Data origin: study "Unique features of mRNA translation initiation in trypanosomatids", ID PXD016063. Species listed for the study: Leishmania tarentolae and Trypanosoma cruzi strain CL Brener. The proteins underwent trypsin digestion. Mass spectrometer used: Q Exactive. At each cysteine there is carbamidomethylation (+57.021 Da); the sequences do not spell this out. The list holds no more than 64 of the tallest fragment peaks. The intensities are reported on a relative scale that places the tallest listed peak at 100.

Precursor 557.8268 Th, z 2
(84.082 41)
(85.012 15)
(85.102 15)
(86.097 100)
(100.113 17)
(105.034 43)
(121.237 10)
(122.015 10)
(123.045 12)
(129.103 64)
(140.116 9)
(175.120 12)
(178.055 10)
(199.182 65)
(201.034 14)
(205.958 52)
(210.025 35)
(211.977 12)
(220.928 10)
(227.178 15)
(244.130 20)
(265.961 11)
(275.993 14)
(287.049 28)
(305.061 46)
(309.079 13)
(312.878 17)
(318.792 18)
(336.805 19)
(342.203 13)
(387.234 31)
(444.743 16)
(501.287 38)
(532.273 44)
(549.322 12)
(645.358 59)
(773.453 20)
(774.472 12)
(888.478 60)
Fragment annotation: y1+ (175.12) | y4+ (532.27) | y5+ (645.36) | y6+ (773.45) | y6++ (387.23) | y7+ (888.48) | y7++ (444.74) | y8++ (501.29) | b2+ (227.18) | b3+ (342.20) | a2+ (199.18) | parent-NH3++ (549.32) | internal DK (244.13) | imm K-NH3 (84.08) | imm L/I (86.10)
Best candidate: LLDKIEVER
ID confidence: 0.99
Also possible: none found
Molecular formula: C49H87N13O16 | Intensity explained: 52% | Backbone bonds with an ion: 6 of 8 | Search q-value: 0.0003